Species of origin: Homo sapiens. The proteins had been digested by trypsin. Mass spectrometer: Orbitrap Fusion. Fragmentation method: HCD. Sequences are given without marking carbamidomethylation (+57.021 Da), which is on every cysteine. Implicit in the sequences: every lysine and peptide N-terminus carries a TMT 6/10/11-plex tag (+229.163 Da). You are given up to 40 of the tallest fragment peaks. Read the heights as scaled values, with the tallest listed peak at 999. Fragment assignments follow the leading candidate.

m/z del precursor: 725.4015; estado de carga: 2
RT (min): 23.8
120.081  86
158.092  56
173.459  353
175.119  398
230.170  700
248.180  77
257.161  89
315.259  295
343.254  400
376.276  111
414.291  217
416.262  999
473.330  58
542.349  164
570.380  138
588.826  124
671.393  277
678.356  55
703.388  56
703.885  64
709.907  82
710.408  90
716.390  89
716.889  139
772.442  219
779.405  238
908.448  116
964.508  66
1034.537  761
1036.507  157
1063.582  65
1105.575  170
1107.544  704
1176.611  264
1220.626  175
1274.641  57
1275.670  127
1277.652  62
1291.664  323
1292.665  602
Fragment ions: {"y1 +R": 175.12, "y4 +AAV": 416.26, "y6 +FD": 678.36, "y7 +T": 779.41, "y8 +E": 908.45, "y9 +Q": 1036.51, "y10 +A": 1107.54, "b1 +I": 343.25, "b2 +A": 414.29, "b3 +Q": 542.35, "b4 +E": 671.39, "b5 +T": 772.44, "b7 +FD": 1034.54, "b8 +A": 1105.58, "b9 +A": 1176.61, "b10 +V": 1275.67, "y1-NH3": 158.09, "y2-NH3": 257.16, "a1": 315.26, "p-H2O++": 716.39, "p-NH3++": 716.89, "immonium F": 120.08, "intact tag": 230.17}
Match: IAQETFDAAVR (confidence 0.99)
Chemical formula: C61[13C]4H105N16[15N]O20
Monoisotopic mass: 1448.7826 Da
Explained intensity: 73%
Cleavages seen: 9 of 10
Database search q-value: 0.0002
Observed mass: 1448.788 Da